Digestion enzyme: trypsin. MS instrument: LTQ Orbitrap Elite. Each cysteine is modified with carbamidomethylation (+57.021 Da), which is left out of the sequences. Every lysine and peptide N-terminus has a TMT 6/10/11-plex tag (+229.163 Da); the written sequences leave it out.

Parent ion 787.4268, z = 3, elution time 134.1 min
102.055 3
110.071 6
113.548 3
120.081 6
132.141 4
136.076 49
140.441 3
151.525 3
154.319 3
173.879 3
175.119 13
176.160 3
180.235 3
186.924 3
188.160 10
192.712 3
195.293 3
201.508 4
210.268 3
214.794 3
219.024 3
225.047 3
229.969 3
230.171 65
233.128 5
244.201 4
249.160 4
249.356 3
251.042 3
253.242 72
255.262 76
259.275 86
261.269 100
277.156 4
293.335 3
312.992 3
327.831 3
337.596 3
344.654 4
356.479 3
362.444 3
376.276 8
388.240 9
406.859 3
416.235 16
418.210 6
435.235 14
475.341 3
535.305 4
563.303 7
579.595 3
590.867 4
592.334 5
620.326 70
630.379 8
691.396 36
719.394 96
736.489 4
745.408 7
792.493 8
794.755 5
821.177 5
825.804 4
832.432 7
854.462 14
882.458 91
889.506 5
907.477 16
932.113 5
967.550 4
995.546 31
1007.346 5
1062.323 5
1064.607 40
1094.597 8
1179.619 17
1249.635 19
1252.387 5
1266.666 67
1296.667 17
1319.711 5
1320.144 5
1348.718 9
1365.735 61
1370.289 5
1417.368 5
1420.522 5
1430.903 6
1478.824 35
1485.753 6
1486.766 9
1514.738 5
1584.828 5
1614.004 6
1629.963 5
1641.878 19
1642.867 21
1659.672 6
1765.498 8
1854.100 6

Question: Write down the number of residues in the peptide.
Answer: Its length is 17 residues.

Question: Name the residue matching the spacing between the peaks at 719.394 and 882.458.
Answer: The peaks are 163.064 apart, matching tyrosine (Y) with residue mass 163.063.

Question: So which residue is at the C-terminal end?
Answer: Arginine, R.

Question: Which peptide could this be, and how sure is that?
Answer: GEFGVYLVSDGTNKPYR
Assignment confidence: 99%
Runners-up: none found

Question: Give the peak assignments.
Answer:
| m/z | ion |
|---|---|
| 102.055 | imm(E) |
| 120.081 | imm(F) |
| 136.076 | imm(Y) |
| 175.119 | y1 |
| 230.171 | whole tag |
| 249.160 | int YL-CO |
| 277.156 | int YL |
| 388.240 | a2 |
| 416.235 | b2 |
| 418.210 | y3-NH3 |
| 435.235 | y3 |
| 535.305 | a3 |
| 563.303 | b3 |
| 592.334 | a4 |
| 620.326 | b4 |
| 630.379 | int GTNK |
| 691.396 | a5 |
| 719.394 | b5 |
| 792.493 | y4 |
| 854.462 | a6 |
| 882.458 | b6 |
| 889.506 | y5-NH3 |
| 967.550 | a7 |
| 995.546 | b7 |
| 1064.607 | y7 |
| 1249.635 | y9-NH3 |
| 1266.666 | y9 |
| 1296.667 | b10 |
| 1348.718 | y10-NH3 |
| 1365.735 | y10 |
| 1478.824 | y11 |
| 1641.878 | y12 |

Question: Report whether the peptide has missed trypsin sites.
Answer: No, none.

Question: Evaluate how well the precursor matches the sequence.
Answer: Calc. m/z 787.4265, error +0.3 ppm.

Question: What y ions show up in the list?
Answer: y1, y3, y4, y7, y9, y10, y11 and y12.

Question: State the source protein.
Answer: Complex I-49kD (MGAL_10B067506, A0A8B6F6I0), residues 411 to 427.